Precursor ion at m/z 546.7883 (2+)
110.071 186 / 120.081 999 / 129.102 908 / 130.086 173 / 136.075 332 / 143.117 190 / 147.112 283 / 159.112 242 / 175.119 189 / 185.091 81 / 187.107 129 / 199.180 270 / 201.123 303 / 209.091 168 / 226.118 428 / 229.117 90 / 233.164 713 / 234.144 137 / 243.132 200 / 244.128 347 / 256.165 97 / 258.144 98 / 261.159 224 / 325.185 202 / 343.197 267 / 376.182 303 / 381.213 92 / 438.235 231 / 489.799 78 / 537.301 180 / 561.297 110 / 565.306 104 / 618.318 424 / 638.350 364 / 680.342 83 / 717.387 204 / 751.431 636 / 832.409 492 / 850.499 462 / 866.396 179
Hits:
  FLDVGGGATQK, almost certain, 99%
Calculated monoisotopic mass: 1091.5611 Da | Explained intensity: 47% | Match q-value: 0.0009 | Protein match: Succinate--CoA ligase [ADP-forming] subunit beta, mitochondrial (scsC, Q55AI5) | Position in protein: 327-337 | Organism: Dictyostelium discoideum | Neutral mass: 1091.562 Da | Cleavage: one end was not made by the enzyme
Peak identities:
110.071 186 unknown / 120.081 999 Imm-F / 129.102 908 y1-18 / 130.086 173 y1-17 / 136.075 332 unknown / 143.117 190 unknown / 147.112 283 y1 / 159.112 242 unknown / 175.119 189 unknown / 185.091 81 unknown / 187.107 129 unknown / 199.180 270 unknown / 201.123 303 unknown / 209.091 168 unknown / 226.118 428 unknown / 229.117 90 unknown / 233.164 713 a2 / 234.144 137 unknown / 243.132 200 unknown / 244.128 347 y5-17^2 / 256.165 97 unknown / 258.144 98 y2-17 / 261.159 224 b2 / 325.185 202 unknown / 343.197 267 unknown / 376.182 303 b3 / 381.213 92 unknown / 438.235 231 unknown / 489.799 78 unknown / 537.301 180 unknown / 561.297 110 y6 / 565.306 104 unknown / 618.318 424 y7 / 638.350 364 unknown / 680.342 83 unknown / 717.387 204 y8 / 751.431 636 unknown / 832.409 492 y9 / 850.499 462 unknown / 866.396 179 unknown

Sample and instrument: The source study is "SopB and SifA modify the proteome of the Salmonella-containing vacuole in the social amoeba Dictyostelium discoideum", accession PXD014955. The study's record names Dictyostelium discoideum and Salmonella enterica subsp. enterica serovar Typhimurium str. 14028S. Recorded for this sample: fraction: gel slice 6. The proteins had been digested by trypsin. The instrument in this experiment was Q Exactive; ions were fragmented by HCD.